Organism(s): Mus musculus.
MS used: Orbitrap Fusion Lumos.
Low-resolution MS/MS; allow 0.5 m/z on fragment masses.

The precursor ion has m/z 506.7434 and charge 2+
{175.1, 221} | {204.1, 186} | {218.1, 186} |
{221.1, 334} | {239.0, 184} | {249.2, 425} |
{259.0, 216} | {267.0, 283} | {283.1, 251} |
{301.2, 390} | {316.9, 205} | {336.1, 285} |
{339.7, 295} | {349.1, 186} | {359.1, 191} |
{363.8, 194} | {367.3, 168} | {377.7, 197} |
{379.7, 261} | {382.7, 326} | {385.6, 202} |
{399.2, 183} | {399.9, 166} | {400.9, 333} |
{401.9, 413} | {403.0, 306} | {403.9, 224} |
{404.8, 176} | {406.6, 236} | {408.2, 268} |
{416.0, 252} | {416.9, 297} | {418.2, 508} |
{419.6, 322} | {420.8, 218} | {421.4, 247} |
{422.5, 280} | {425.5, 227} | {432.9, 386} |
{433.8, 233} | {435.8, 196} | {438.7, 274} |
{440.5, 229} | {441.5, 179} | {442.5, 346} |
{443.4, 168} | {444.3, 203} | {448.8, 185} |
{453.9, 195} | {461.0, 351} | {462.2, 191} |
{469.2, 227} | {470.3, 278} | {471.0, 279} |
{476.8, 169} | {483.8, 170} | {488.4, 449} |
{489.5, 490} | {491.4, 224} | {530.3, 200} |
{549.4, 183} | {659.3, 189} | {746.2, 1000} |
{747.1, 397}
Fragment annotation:
* 175.1 = y1
* 239.0 = a2
* 267.0 = b2
* 336.1 = b3-H2O
* 416.9 = y3
* 419.6 = b7 2+
* 442.5 = y7 2+
* 530.3 = y4
* 659.3 = y5
* 746.2 = y6
* 747.1 = y6 iso1
Proposed peptides:
1. EHSELQNR: good
2. S[Phospho]VIRAGCAR: speculative
Mods: none | Elemental formula: C40H65N15O16 | Error: -1.1 ppm | Explained intensity: 22%